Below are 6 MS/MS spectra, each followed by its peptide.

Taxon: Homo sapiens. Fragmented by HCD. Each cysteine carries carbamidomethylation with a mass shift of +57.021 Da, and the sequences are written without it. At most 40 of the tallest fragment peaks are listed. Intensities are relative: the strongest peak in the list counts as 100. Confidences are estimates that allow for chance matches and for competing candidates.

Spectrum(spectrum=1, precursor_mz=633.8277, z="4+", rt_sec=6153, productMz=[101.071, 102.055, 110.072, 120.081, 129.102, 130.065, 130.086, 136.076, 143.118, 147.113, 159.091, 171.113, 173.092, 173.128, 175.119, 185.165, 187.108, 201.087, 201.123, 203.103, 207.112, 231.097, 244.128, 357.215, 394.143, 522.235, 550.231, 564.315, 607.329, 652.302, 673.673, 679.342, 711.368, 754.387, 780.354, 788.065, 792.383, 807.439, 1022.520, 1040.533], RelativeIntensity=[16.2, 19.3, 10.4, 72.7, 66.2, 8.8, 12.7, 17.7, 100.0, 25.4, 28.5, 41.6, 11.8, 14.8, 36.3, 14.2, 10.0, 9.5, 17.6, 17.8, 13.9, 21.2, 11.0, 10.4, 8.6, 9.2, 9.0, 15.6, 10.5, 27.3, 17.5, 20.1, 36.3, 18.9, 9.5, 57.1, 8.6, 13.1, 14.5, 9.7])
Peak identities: y1+ at 175.119, y4+ at 564.315, y5+ at 679.342, y6+ at 807.439, y8+ at 1022.520, y17+++ at 673.673, y18+++ at 711.368, y19+++ at 754.387, y20+++ at 788.065, b2+ at 171.113, a2+ at 143.118, int(AE-CO) at 173.092, int(VT-CO) at 173.128, int(AE) at 201.087, int(VT) at 201.123, int(TE-CO) at 203.103, int(TE) at 231.097, int(KD) at 244.128, immonium Q at 101.071, immonium E at 102.055, immonium F at 120.081, immonium W at 159.091
Likeliest peptide: AVTELGRPVAESWNSQKDFLER
ID confidence: 90%
Next best: none close
Theoretical neutral mass: 2531.2769 Da | Precursor error: +1.9 ppm | Measured neutral mass: 2531.282 Da

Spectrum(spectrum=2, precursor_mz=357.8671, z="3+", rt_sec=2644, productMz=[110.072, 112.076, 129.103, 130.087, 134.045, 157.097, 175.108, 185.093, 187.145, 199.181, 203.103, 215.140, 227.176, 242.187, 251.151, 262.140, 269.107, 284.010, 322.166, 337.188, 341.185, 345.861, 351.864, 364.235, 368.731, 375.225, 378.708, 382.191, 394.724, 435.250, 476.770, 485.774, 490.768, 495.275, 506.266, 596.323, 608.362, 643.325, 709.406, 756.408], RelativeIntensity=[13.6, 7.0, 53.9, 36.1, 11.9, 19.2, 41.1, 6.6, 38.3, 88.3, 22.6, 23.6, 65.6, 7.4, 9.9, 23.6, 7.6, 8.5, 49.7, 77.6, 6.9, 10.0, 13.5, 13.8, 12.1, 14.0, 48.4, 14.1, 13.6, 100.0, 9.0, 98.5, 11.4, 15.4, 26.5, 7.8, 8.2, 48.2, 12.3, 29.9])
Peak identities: y1+ at 134.045, y2+ at 262.140, y3+ at 375.225, y4+ at 506.266, y5+ at 643.325, y5++ at 322.166, y6+ at 756.408, y6++ at 378.708, y7++ at 435.250, y8++ at 485.774, b2+ at 203.103, y8-H2O++ at 476.770, b2-H2O+ at 185.093, a2+ at 175.108, precursor-H2O+++ at 351.864, int(TL-CO) at 187.145, int(LL-CO) at 199.181, int(TL) at 215.140, int(LL) at 227.176, int(LK) at 242.187, int(LH) at 251.151, int(HM) at 269.107, int(LLH) at 364.235, int(LHM) at 382.191, int(LLHM) at 495.275, immonium H at 110.072
Likeliest peptide: TTLLHMLKD
ID confidence: 99%
Next best: none close
Theoretical neutral mass: 1070.5794 Da | Precursor error: +0.1 ppm | Measured neutral mass: 1070.579 Da

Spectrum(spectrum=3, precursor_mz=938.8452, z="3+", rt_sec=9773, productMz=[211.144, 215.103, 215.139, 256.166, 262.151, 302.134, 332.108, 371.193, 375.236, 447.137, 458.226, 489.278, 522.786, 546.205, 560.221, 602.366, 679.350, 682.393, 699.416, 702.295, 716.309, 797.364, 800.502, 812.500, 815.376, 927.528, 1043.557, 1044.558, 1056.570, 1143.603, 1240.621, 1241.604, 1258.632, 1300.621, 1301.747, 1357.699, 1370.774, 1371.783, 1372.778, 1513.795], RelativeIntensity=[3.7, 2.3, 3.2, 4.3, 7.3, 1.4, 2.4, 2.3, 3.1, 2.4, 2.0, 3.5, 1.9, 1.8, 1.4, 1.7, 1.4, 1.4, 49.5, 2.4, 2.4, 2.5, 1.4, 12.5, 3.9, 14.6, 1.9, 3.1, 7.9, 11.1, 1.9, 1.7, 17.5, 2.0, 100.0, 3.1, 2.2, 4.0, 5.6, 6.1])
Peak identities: y2+ at 262.151, y3+ at 375.236, y4+ at 489.278, y5+ at 602.366, y6+ at 699.416, y7+ at 812.500, y8+ at 927.528, y9+ at 1056.570, y10+ at 1143.603, y11+ at 1258.632, y12+ at 1357.699, y12++ at 679.350, y14+ at 1513.795, y6-NH3+ at 682.393, y11-H2O+ at 1240.621, y11-NH3+ at 1241.604, int(IP) at 211.144, int(VD) at 215.103, int(GVV) at 256.166, int(VDS) at 302.134, int(DSE) at 332.108, int(GVVD) at 371.193, int(DSED) at 447.137
Likeliest peptide: [Acetyl]-LIPEYLNFIRGVVDSEDLPLNISR
ID confidence: 90%
Next best: none close
Theoretical neutral mass: 2813.4963 Da | Precursor error: +6.2 ppm | Measured neutral mass: 2813.514 Da

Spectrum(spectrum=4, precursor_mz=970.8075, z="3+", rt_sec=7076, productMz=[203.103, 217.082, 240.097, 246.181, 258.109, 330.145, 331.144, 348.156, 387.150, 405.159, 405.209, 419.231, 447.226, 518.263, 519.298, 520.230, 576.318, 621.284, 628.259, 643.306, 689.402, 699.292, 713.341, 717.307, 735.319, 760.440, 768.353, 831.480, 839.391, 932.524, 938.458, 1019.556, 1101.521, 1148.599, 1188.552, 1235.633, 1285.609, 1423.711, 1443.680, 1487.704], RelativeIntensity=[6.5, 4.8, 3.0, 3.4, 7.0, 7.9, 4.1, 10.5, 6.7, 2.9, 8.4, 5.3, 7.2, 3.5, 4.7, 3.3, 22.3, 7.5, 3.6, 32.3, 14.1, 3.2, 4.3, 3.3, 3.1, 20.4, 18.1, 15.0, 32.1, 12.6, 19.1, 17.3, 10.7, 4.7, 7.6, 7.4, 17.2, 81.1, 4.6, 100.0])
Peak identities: y3+ at 405.209, y5+ at 621.284, y6+ at 768.353, y7+ at 839.391, y8+ at 938.458, y9+ at 1101.521, y10+ at 1188.552, y11+ at 1285.609, y11++ at 643.306, y13+ at 1487.704, int(TT) at 203.103, int(TD) at 217.082, int(PSY-H2O) at 330.145, int(PSY) at 348.156, int(VAFT) at 419.231, int(PSYV) at 447.226, int(PSYVA) at 518.263
Likeliest peptide: GRVEILANDQGNRTTPSYVAFTDTER
ID confidence: 90%
Next best: none close
Theoretical neutral mass: 2909.4268 Da | Precursor error: -9.0 ppm | Measured neutral mass: 2909.401 Da

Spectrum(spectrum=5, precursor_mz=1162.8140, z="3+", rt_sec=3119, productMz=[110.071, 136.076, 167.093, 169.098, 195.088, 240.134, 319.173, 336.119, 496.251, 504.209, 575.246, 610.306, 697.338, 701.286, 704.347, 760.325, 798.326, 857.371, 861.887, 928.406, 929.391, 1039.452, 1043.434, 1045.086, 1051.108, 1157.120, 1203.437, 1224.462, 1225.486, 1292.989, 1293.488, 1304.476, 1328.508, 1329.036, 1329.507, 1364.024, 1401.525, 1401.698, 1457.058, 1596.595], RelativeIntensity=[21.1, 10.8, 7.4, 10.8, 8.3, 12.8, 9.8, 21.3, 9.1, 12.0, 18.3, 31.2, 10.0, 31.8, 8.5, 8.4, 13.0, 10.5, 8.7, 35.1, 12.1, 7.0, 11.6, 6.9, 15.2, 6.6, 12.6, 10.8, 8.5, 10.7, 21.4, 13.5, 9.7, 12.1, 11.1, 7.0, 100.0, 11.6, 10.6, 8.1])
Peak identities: y3+ at 319.173, y6+ at 610.306, y7+ at 697.338, y8+ at 857.371, y9+ at 928.406, y10+ at 1043.434, y13++ at 701.286, y15++ at 798.326, y30+++ at 1051.108, b3+ at 336.119, b5+ at 504.209, b6+ at 575.246, b8+ at 760.325, b11+ at 1039.452, int(GH-CO) at 167.093, int(PA) at 169.098, int(GH) at 195.088, int(PAA) at 240.134, int(PAAGQA) at 496.251, immonium H at 110.071, immonium Y at 136.076
Likeliest peptide: YGDPAAGQAAHTCFLDTDGHPTCDACSPGHSGR
ID confidence: 90%
Next best: none close
Theoretical neutral mass: 3485.4208 Da | Precursor error: -0.2 ppm | Source protein: Basement membrane-specific heparan sulfate proteoglycan core protein (HSPG2, P98160) | Protein positions: 1212-1244 | Protein's organism: Homo sapiens | Measured neutral mass: 3485.420 Da

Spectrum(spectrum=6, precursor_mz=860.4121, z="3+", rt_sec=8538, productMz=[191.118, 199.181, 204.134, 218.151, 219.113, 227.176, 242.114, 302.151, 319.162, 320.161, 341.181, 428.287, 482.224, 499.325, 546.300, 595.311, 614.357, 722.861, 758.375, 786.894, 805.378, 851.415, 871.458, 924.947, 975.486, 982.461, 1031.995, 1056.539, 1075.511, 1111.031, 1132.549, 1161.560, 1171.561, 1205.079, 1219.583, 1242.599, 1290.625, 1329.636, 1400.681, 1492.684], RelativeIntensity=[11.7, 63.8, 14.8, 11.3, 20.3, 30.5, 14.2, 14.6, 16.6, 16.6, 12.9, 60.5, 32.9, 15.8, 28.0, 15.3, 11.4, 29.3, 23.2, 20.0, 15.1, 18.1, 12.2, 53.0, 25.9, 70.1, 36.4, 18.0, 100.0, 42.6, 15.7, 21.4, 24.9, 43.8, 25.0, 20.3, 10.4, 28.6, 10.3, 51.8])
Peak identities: y5+ at 546.300, y8+ at 805.378, y10+ at 975.486, y14++ at 722.861, y15++ at 786.894, y16++ at 851.415, y17++ at 924.947, y18++ at 982.461, y19++ at 1031.995, y20++ at 1075.511, y21++ at 1111.031, y22++ at 1161.560, y23++ at 1205.079, y3-NH3+ at 302.151, b4-H2O+ at 341.181
Likeliest peptide: GISTASVDFEQPTRDGLGSDNIGSR
ID confidence: 90%
Next best: none close
Theoretical neutral mass: 2578.2259 Da | Precursor error: -4.4 ppm | Source protein: RNA-binding protein 10 (RBM10, P98175) | Protein positions: 840-864 | Protein's organism: Homo sapiens | Measured neutral mass: 2578.214 Da